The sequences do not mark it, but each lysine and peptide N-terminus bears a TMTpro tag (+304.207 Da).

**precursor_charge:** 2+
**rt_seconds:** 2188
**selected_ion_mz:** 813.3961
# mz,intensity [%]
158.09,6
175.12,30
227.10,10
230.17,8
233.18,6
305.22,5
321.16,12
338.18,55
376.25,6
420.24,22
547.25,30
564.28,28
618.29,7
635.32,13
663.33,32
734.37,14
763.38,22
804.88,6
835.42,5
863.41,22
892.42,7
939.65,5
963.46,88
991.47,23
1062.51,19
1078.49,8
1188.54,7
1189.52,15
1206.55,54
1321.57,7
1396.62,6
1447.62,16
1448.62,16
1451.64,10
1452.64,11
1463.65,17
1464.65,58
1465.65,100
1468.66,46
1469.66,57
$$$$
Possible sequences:
* DQDAEQAPEYR: near certain, 99%
Modified residues: only the fixed ones | Mass error: +7.5 ppm | Backbone bonds with an ion: 9 of 10 | Source protein: Myelin-oligodendrocyte glycoprotein (Mog, Q61885) | Taxon: Mus musculus | Observed mass: 1624.778 Da | Order taken from the database: P8-E9
Identified fragments: {"158.09": "y(1)-NH3", "175.12": "y(1)", "227.10": "int. PE", "305.22": "intact tag", "321.16": "y(2)-NH3", "338.18": "y(2)", "420.24": "b(1)", "547.25": "y(4)-NH3", "564.28": "y(4)", "618.29": "y(5)-NH3", "635.32": "y(5)", "663.33": "b(3)", "734.37": "b(4)", "763.38": "y(6)", "804.88": "p-NH3++", "835.42": "a(5)", "863.41": "b(5)", "892.42": "y(7)", "963.46": "y(8)", "991.47": "b(6)", "1062.51": "b(7)", "1078.49": "y(9)", "1188.54": "y(10)-H2O", "1189.52": "y(10)-NH3", "1206.55": "y(10)"}

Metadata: Sample source (organism): Mus musculus. Proteins were proteolysed with trypsin. The spectra come from Orbitrap Exploris 480, and fragmentation was by HCD.